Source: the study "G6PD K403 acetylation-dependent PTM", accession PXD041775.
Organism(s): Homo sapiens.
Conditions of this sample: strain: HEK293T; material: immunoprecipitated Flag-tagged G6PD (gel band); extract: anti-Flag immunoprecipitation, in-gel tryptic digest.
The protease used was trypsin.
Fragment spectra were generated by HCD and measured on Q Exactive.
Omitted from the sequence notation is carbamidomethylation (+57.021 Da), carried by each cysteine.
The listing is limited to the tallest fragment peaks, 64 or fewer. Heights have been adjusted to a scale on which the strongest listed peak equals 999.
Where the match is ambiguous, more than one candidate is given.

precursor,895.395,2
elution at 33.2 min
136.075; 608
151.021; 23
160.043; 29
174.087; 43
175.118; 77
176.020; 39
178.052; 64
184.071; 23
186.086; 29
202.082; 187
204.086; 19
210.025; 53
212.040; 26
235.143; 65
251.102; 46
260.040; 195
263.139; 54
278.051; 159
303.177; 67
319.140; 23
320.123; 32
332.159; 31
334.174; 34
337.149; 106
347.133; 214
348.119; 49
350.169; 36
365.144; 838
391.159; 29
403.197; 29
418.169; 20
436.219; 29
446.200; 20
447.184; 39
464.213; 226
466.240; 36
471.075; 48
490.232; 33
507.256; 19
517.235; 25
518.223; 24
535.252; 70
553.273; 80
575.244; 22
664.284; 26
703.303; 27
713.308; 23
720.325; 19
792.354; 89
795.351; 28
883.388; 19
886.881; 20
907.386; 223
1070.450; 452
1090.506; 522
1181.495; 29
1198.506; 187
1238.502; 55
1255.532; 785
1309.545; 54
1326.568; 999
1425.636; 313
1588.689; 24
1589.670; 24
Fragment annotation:
136.075: imm Y
174.087: a2
175.118: y1
184.071: b2-H2O
186.086: int. GQ
202.082: b2
235.143: int. YV-CO
251.102: int. SY
263.139: int. YV
303.177: y2
332.159: int. SYV-H2O
334.174: int. YVA
337.149: a3
347.133: b3-H2O
348.119: b3-NH3
350.169: int. SYV
365.144: b3
436.219: a4
446.200: b4-H2O
447.184: b4-NH3
464.213: b4
466.240: y3
507.256: a5
517.235: b5-H2O
518.223: b5-NH3
535.252: b5
553.273: y4
575.244: b6-NH3
703.303: b7-NH3
720.325: b7
792.354: y7
883.388: b8
886.881: prec-NH3 2+
907.386: y8
1070.450: y9
1198.506: y10
1238.502: y11-NH3
1255.532: y11
1309.545: y12-NH3
1326.568: y12
1425.636: y13
1588.689: y14
Hits:
1. NSYVAGQYDD[-18.0106]AASYQR (prob. 85%)
Intensity explained: 81% | Organism: Homo sapiens | Precursor neutral mass: 1788.775 Da